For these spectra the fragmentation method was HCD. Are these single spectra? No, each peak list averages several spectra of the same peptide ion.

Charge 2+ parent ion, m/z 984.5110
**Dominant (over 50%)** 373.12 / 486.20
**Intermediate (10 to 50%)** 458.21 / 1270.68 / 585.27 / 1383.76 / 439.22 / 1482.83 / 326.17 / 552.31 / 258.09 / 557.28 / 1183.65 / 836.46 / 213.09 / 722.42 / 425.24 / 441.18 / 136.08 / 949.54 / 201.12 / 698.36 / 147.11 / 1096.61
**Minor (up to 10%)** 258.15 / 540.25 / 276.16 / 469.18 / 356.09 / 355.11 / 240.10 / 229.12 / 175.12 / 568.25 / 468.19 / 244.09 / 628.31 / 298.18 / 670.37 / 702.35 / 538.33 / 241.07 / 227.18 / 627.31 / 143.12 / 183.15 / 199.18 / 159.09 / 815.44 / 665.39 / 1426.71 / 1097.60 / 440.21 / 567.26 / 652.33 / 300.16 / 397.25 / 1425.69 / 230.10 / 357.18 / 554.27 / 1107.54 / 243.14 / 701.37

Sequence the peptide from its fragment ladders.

The precursor at m/z 984.5110 with charge 2+ has a neutral mass of 1967.007 Da.

y ladder (C-terminus first), start = water + proton (19.018):
y1 147.11: +128.09 = K
y2 276.16: +129.05 = E
y3 439.22: +163.06 = Y
y4 552.31: +113.09 = L/I
y5 665.39: +113.08 = L/I
y6 722.42: +57.03 = G
y7 836.46: +114.04 = N
y8 949.54: +113.08 = L/I
y9 1096.61: +147.07 = F
y10 1183.65: +87.04 = S
y11 1270.68: +87.03 = S
y12 1383.76: +113.08 = L/I
y13 1482.83: +99.07 = V
Gap from the last y ion to MH+: 485.18 = a gap, not read here

b ladder, starting at 1.007 for a proton, read from the N-terminus:
b2 258.09: +257.08 = maybe E + Q; order not shown
b3 373.12: +115.03 = D
b4 486.20: +113.08 = L/I
b5 585.27: +99.07 = V
b6 698.36: +113.09 = L/I

Partial sequence: (257.08 Da)DLVLSSFLNGLLYEK. Leu and Ile weigh the same, so both are written L.

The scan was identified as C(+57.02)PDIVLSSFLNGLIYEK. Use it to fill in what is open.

- C(+57.02)P: calculated 257.083, observed 257.08
The whole peptide comes to 1967.007 Da, against 1967.007 measured.

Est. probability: 99%
Peak labels: 136.08 immonium Y | 147.11 y1 | 199.18 LI-CO internal | 201.12 LS internal | 213.09 PD internal | 227.18 LI internal | 229.12 DI internal | 230.10 a2 | 258.09 b2 | 258.15 y2-H2O | 276.16 y2 | 326.17 PDI internal | 355.11 b3-H2O | 373.12 b3 | 425.24 PDIV internal | 439.22 y3 | 458.21 a4 | 468.19 b4-H2O | 486.20 b4 | 538.33 PDIVL internal | 552.31 y4 | 557.28 a5 | 567.26 b5-H2O | 585.27 b5 | 665.39 y5 | 670.37 a6 | 698.36 b6 | 722.42 y6 | 836.46 y7 | 949.54 y8 | 1096.61 y9 | 1097.60 y9 M+1 | 1183.65 y10 | 1270.68 y11 | 1383.76 y12 | 1482.83 y13